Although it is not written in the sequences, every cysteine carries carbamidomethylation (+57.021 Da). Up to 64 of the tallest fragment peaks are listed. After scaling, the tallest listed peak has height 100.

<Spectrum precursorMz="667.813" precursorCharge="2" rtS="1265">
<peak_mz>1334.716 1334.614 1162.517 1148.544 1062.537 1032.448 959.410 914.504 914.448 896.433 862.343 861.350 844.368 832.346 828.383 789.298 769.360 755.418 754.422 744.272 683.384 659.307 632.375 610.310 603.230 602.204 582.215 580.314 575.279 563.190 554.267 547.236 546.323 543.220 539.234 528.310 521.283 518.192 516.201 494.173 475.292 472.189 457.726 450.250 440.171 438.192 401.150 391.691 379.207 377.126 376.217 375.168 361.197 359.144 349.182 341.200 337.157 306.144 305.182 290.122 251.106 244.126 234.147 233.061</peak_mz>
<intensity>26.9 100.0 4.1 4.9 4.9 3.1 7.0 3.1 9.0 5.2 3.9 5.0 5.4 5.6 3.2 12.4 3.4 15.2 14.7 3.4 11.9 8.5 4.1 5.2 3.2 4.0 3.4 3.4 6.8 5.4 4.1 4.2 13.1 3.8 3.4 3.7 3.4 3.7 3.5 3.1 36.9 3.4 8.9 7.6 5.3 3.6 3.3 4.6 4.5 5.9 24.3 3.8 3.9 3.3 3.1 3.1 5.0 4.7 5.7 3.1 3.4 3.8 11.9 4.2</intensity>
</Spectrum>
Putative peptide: DASFCAHAVAASK
Chance of being right: 99%
Runners-up: none
Mods: only the fixed ones
Molecular formula: C56H87N17O19S
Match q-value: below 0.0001
Protein: histidine kinase (CCNA_03066, A0A0H3CC97)
Residues: 72-84
Measured neutral mass: 1333.611 Da
Order not fixed by the main ion series: S3-F4, S12-K13
Annotated peaks: 234.147 [y2] | 305.182 [y3] | 306.144 [int ASF] | 376.217 [y4] | 379.207 [int AHAV] | 440.171 [int CAHA] | 457.726 [y9 2+] | 475.292 [y5] | 516.201 [int FCAH] | 528.310 [y6-H2O] | 546.323 [y6] | 563.190 [b5-H2O] | 610.310 [y12 2+] | 659.307 [precursor-NH3 2+] | 683.384 [y7] | 754.422 [y8] | 789.298 [b7] | 896.433 [y9-H2O] | 914.448 [y9] | 959.410 [b9] | 1148.544 [y11] | 1334.614 [precursor]

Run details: Sample species: Caulobacter vibrioides NA1000. Recorded for this sample: strain: NA1000; material: whole cells. Enzyme used for proteolysis: trypsin. Instrument of acquisition: timsTOF Pro.